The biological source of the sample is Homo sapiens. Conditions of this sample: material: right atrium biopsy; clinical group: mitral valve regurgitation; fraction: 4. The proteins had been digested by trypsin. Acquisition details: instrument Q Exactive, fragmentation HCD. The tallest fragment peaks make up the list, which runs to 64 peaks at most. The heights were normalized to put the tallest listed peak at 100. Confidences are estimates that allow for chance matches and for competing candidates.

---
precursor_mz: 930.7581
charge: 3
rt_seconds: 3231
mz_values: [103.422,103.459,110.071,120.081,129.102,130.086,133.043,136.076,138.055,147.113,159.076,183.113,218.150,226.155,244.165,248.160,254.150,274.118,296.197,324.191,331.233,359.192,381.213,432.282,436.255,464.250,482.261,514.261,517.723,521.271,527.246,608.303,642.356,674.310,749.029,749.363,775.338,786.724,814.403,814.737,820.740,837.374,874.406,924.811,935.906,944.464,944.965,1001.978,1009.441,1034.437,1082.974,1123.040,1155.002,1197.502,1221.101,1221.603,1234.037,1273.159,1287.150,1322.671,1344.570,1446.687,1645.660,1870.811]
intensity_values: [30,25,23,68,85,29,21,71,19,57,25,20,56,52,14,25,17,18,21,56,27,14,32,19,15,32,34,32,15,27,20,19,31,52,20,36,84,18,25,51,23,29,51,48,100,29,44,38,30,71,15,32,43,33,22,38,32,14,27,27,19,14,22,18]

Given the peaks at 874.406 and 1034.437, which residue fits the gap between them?
The observed gap, 160.031, agrees with the residue mass of cysteine (C) with carbamidomethylation, 160.031.

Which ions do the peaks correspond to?
147.113 -> y1 +K, 248.160 -> y2 +T, 514.261 -> y4 +HE, 775.338 -> y6 +TC[+57.0215], 874.406 -> y7 +V, 1034.437 -> y8 +C[+57.0215], 517.723 -> y8^2, 1197.502 -> y9 +Y, 1344.570 -> y10 +F, 1645.660 -> y13 +GED, 1870.811 -> y15 +PK, 935.906 -> y15^2, 1009.441 -> y16^2 +F, 1082.974 -> y17^2 +F, 1155.002 -> y19^2 +GS, 1234.037 -> y21^2 +GT, 324.191 -> b3 +[-17.0265]-QVI, 381.213 -> b4 +G, 482.261 -> b5 +T, 1446.687 -> b14, 129.102 -> y1-H2O, 130.086 -> y1-NH3, 359.192 -> y3-H2O, 464.250 -> b5-H2O, 521.271 -> b6-H2O, 608.303 -> b7-H2O, 183.113 -> a2, 296.197 -> a3, 159.076 -> int(GT), 226.155 -> int(PK), 527.246 -> int(PKGED), 674.310 -> int(PKGEDF), 110.071 -> Imm-H, 120.081 -> Imm-F, 133.043 -> Imm-C(cam), 136.076 -> Imm-Y

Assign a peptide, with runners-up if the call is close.
[-17.0265]-QVIGTGSFFPKGEDFYC[+57.0215]VTC[+57.0215]HETK
Probability: 0.99
Could also be: none

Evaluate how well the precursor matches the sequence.
Theory gives m/z 930.7561; the error is then +2.1 ppm.